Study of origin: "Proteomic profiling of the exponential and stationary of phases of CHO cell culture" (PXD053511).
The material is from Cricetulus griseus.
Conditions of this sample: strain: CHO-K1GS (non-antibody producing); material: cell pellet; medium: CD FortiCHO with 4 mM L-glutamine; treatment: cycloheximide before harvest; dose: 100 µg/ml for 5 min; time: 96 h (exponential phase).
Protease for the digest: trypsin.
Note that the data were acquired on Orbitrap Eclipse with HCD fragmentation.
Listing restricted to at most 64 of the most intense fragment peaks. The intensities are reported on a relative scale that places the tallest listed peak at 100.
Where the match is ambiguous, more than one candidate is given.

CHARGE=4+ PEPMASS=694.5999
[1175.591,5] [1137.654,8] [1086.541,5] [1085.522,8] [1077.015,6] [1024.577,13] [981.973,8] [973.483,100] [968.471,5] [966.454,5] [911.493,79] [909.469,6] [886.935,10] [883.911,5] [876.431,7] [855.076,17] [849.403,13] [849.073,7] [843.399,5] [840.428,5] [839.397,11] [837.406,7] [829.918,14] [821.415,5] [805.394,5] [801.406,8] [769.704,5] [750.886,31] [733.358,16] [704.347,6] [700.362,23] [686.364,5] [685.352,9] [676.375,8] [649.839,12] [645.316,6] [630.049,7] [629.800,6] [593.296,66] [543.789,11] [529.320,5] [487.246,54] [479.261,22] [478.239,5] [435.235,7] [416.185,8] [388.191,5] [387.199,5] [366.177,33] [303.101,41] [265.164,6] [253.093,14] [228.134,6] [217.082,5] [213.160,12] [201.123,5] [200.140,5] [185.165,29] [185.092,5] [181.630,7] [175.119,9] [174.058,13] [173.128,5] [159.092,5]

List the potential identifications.
1) VINAAHSFYNGTTTLPISDEDRTPR 99%

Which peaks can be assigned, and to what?
593.296	y10++
750.886	y13++
185.165	a2
700.362	y12++
855.076	y23+++
829.918	y15++
213.160	b2
649.839	y11++
886.935	y16++
175.119	y1
801.406	y14++
1085.522	y19++
629.800	b12-NH3++
265.164	y4++
1077.015	y19-NH3++
840.428	b8
387.199	y6++
968.471	y17++
821.415	y15-NH3++
529.320	y4
769.704	y20+++

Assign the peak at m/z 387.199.
The peak at m/z 387.199 is y6++: the last 6 residues (EDRTPR), charge 2+.

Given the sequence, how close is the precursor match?
Error in ppm: +2.9 (calculated m/z 694.5979).

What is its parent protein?
GMP synthase (glutamine-hydrolyzing) (I79_004230, G3H229), residues 296 to 320 (other genes whose proteins hold it: 2).

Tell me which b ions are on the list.
b2 and b8.